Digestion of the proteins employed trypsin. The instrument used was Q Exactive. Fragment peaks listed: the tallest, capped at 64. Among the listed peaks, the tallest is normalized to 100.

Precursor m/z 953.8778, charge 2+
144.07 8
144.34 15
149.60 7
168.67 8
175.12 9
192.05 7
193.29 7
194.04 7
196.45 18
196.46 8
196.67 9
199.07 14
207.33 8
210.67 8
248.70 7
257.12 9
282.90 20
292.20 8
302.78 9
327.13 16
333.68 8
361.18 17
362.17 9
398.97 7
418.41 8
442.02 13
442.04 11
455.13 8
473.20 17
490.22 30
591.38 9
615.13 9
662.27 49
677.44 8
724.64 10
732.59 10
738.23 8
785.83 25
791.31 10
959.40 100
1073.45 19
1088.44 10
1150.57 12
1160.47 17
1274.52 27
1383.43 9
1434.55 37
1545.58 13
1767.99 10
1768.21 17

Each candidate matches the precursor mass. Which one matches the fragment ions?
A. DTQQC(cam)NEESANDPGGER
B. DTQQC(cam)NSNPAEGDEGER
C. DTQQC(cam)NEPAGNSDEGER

It's B: DTQQC(cam)NSNPAEGDEGER. A count of matched b and y ions gives 6 for A, 11 for B and 7 for C.

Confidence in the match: 99%
Ion assignments: 175.12 -> y1 | 361.18 -> y3 | 490.22 -> y4 | 662.27 -> y6 | 791.31 -> y7 | 959.40 -> y9 | 1073.45 -> y10 | 1160.47 -> y11 | 1274.52 -> y12 | 1434.55 -> y13 | 473.20 -> b4 | 1545.58 -> y14-17 | 199.07 -> b2-18 | 327.13 -> b3-18 | 257.12 -> int. QQ